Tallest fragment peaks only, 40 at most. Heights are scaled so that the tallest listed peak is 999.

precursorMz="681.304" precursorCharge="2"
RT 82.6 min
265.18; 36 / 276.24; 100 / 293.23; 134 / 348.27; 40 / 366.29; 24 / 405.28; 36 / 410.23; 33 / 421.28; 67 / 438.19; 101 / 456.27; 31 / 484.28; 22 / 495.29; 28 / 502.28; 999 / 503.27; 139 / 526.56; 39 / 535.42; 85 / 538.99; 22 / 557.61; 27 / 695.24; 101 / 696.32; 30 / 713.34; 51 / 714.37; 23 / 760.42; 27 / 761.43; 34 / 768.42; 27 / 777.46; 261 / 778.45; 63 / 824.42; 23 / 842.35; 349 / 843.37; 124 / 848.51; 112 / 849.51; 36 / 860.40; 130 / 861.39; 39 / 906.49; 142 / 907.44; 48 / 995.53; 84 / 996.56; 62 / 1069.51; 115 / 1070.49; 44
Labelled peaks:
| m/z | ion |
|---|---|
| 276.24 | y(2) +TR |
| 405.28 | y(3) +E |
| 502.28 | y(4) +P |
| 777.46 | y(6) +QF |
| 906.49 | y(7) +E |
| 1069.51 | y(8) +Y |
| 535.42 | y(8)++ |
| 293.23 | b(2) +EY |
| 456.27 | b(3) +Y |
| 713.34 | b(5) +EQ |
| 860.40 | b(6) +F |
| 484.28 | y(4)-H2O |
| 760.42 | y(6)-NH3 |
| 438.19 | b(3)-H2O |
| 695.24 | b(5)-H2O |
| 842.35 | b(6)-H2O |
| 265.18 | a(2) |
| 503.27 | y(4) iso1 |
| 714.37 | b(5) iso1 |
| 778.45 | y(6) iso1 |
| 861.39 | b(6) iso1 |
| 907.44 | y(7) iso1 |
| 1070.49 | y(8) iso1 |
Interpretation: EYYEQFPETR (confidence 99%)
Modified residues: none; Formula: C62H84N14O21; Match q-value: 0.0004; From protein: GP-PDE domain-containing protein (B9G79_17395, A0A1Z3NCQ6); Residues: 138-147; Organism: Bdellovibrio bacteriovorus; Measured neutral mass: 1360.593 Da

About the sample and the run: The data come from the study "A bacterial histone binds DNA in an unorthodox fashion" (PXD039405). Experimental condition: organism: Bdellovibrio bacteriovorus; material: cells; extract: sucrose gradient top fraction (soluble cytosolic proteins); method: LTQ Orbitrap Velos, CID, 120 min stepped gradient. Proteolysis was carried out with trypsin. Frag. method: CID. Fragments were measured at unit resolution, so match them within 0.5 m/z.